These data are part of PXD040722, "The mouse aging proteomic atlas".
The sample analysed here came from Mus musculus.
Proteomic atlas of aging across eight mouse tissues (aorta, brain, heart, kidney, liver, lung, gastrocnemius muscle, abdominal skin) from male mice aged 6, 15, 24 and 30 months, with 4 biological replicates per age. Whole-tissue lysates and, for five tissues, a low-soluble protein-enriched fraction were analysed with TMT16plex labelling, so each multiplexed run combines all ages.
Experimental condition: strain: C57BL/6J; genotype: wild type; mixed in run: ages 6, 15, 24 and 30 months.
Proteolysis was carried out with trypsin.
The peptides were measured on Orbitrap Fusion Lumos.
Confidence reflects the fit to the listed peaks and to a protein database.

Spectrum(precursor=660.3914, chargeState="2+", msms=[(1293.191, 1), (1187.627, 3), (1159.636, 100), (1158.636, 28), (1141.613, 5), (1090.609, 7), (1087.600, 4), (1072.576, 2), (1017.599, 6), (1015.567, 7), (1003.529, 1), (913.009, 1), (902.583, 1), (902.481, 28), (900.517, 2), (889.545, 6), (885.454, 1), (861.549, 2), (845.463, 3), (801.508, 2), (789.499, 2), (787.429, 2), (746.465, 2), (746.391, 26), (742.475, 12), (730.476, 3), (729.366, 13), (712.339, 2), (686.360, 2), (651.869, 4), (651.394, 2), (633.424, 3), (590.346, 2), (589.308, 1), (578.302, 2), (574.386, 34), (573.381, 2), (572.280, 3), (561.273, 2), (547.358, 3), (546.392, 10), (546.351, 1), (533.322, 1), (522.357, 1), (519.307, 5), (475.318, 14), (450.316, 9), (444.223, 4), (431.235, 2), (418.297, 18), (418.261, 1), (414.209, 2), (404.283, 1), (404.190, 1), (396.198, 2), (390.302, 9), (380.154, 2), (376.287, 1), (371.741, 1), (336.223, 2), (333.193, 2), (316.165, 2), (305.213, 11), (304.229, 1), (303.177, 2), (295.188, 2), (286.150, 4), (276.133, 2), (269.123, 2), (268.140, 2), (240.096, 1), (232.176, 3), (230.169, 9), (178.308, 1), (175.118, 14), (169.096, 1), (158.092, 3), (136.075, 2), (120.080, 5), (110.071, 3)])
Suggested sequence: [+304.2071]-IGVPAFQQR (prob. 99%)
Mods: a TMTpro tag on the N-terminus
Theoretical neutral mass: 1318.7682 Da
Error: +0.0 ppm
Matched intensity: 49%
Bond coverage: 7 of 8
Source protein: Ubiquitin-like protein ISG15 (Isg15, Q64339)
Protein positions: 36-44
Stretches of unproven order: P4-A5
Peak annotations:
| m/z | ion |
|---|---|
| 120.080 | immonium F |
| 158.092 | y1-NH3 |
| 169.096 | int(PA) |
| 175.118 | y1 |
| 276.133 | int(FQ) |
| 286.150 | y2-NH3 |
| 303.177 | y2 |
| 305.213 | intact tag |
| 316.165 | int(PAF) |
| 390.302 | a1 |
| 404.190 | int(FQQ) |
| 414.209 | y3-NH3 |
| 418.297 | b1 |
| 431.235 | y3 |
| 444.223 | int(PAFQ) |
| 475.318 | b2 |
| 546.392 | a3 |
| 561.273 | y4-NH3 |
| 572.280 | int(PAFQQ) |
| 574.386 | b3 |
| 578.302 | y4 |
| 729.366 | y6-NH3 |
| 742.475 | b5 |
| 746.391 | y6 |
| 845.463 | y7 |
| 861.549 | a6 |
| 885.454 | y8-NH3 |
| 889.545 | b6 |
| 902.481 | y8 |
| 1017.599 | b7 |